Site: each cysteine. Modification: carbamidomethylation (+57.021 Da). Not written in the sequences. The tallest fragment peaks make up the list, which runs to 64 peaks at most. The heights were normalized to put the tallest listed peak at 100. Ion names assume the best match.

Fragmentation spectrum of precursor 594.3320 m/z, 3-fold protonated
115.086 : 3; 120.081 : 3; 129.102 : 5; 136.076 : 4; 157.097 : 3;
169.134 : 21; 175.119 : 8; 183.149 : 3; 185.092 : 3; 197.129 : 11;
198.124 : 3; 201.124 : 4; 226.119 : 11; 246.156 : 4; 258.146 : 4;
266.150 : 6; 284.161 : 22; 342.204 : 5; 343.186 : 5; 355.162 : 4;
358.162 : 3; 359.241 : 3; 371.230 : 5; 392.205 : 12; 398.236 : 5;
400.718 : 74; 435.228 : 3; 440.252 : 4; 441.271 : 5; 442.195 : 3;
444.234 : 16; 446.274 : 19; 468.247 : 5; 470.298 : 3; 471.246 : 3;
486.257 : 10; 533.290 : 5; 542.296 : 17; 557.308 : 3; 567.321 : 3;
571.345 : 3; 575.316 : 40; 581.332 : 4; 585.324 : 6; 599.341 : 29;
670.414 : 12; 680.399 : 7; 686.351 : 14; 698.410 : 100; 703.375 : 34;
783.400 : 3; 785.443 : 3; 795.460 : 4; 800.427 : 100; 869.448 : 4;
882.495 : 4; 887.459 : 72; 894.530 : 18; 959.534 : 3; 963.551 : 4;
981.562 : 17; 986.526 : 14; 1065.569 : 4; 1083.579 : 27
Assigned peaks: 157.097 (SP-CO internal) | 169.134 (VP-CO internal) | 175.119 (y1) | 185.092 (SP internal) | 197.129 (VP internal) | 198.124 (PQ-CO internal) | 201.124 (SL internal) | 226.119 (PQ internal) | 246.156 (y2) | 258.146 (b2) | 266.150 (PVS-H2O internal) | 284.161 (PVS internal) | 342.204 (LDL internal) | 343.186 (y6-H2O^2) | 355.162 (PQE internal) | 358.162 (ELD internal) | 359.241 (y3) | 371.230 (b3) | 392.205 (y7-NH3^2) | 398.236 (b7^2) | 400.718 (y7^2) | 435.228 (y8-H2O^2) | 441.271 (LDLV internal) | 442.195 (SPQE internal) | 444.234 (y8^2) | 446.274 (y4) | 468.247 (b4-H2O) | 471.246 (ELDL internal) | 486.257 (b4) | 533.290 (y10-H2O^2) | 542.296 (y10^2) | 557.308 (y5-H2O) | 571.345 (a5) | 575.316 (y5) | 581.332 (b5-H2O) | 599.341 (b5) | 670.414 (a6) | 680.399 (b6-H2O) | 686.351 (y6-NH3) | 698.410 (b6) | 703.375 (y6) | 783.400 (y7-NH3) | 795.460 (b7) | 800.427 (y7) | 869.448 (y8-H2O) | 887.459 (y8) | 894.530 (b8) | 963.551 (b9-H2O) | 981.562 (b9) | 986.526 (y9) | 1065.569 (y10-H2O) | 1083.579 (y10)
Match: KELDLVPVSPQESLAR
Estimated probability: 99%
Modifications: none
Formula: C78H133N21O26
Error: +0.6 ppm
Matched intensity: 95%
Bond coverage: 14 of 15
From protein: Ferritin (KIW84_021039, A0A9D4Y7B2)
Residues: 102-117
Neutral mass: 1779.974 Da
Order taken from the database: K1-E2

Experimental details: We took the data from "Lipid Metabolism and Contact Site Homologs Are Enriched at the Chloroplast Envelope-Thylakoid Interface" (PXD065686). In terms of species, the sample is from Lathyrus oleraceus. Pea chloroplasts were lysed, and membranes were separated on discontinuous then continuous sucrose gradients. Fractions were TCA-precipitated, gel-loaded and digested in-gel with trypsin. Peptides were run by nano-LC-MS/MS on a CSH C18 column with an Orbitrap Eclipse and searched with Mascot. The digesting enzyme was trypsin. Mass spectrometer used: Orbitrap Eclipse.